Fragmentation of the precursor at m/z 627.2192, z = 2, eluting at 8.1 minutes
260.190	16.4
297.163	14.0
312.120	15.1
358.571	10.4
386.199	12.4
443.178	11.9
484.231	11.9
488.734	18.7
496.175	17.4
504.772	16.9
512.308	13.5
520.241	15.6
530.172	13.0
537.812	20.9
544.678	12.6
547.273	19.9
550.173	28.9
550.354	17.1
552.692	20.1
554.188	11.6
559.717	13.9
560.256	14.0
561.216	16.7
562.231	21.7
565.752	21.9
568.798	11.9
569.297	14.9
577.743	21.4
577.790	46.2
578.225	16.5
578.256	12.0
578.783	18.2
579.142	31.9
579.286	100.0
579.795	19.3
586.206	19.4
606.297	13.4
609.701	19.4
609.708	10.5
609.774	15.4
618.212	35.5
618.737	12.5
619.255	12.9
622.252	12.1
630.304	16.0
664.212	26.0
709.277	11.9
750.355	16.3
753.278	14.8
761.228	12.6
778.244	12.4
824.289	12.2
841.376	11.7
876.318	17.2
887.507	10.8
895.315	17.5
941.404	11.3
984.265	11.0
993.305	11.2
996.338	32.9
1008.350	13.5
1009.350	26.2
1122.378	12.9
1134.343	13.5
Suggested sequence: MNNTENC[Carbamidomethyl]Y[Phospho]K (highly likely, 90%)
Mods: carbamidomethylation on C7 and phosphorylation on Y8; Formula: C46H73N14O21PS2; Calculated mass: 1252.4254 Da; Bond coverage: 4 of 8; Protein match: Gamma-tubulin complex component 3 (TUBGCP3, Q96CW5); Protein positions: 268-276; Species: Homo sapiens; Observed mass: 1252.424 Da; Order not shown by the fragments: N3-E5, C7-K9
Peaks accounted for:
443.178	b4-H2O
550.173	y3
552.692	y8-H2O++
578.225	p-H3PO4++
618.212	p-H2O++
664.212	y4
1008.350	y7
1122.378	y8

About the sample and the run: The specimen is from Homo sapiens. Cleaved with trypsin.